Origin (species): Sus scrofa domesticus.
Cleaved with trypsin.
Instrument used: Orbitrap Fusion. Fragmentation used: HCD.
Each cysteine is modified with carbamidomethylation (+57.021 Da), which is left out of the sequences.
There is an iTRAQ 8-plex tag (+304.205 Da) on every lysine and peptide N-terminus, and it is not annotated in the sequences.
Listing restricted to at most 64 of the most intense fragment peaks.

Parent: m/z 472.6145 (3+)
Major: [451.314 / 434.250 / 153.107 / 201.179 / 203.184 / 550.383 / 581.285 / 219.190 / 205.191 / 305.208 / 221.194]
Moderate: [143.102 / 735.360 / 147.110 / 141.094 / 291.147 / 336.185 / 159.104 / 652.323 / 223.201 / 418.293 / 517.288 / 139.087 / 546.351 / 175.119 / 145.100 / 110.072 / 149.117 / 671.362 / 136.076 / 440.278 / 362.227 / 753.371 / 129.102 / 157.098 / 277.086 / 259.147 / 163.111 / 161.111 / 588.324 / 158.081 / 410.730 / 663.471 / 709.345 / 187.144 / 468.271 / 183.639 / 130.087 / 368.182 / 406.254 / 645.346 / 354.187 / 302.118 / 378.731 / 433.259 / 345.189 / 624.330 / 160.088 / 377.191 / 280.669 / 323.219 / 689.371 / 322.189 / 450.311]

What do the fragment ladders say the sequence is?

With a charge of 3+, the precursor at m/z 472.6145 amounts to 1414.822 Da as a neutral molecule.

Take water plus a proton (19.018) as the start and read the y series from the C-terminus:
y1 451.314: +432.296 = K(+304.21)
y2 550.383: +99.069 = V
y3 663.471: +113.088 = L/I
Mass difference, last y ion to MH+: 752.36 = a gap that this step does not resolve

The b series goes from the N-terminus, and its starting value is a proton (1.007):
b1 434.250: +433.243 = E with the terminal +304.21
b2 581.285: +147.035 = M(+15.99)
b3 652.323: +71.038 = A
b4 753.371: +101.048 = T
From the last b ion up to MH+ less water: 644.45 = a gap that this step does not resolve

Peptide match EM[Oxidation]ATLVK; calc. mass 1414.832 Da. Note that the steps do not separate L from I.

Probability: 99%
Marked peaks:
- y1 +K, 451.31
- y2 +V, 550.38
- y3 +L, 663.47
- b1 +E, 434.25
- b2 +M[Oxidation], 581.29
- b3 +A, 652.32
- b4 +T, 753.37
- b2-CH4SO, 517.29
- b3-CH4SO, 588.32
- b4-CH4SO, 689.37
- b4-H2O, 735.36
- a1, 406.25
- a3, 624.33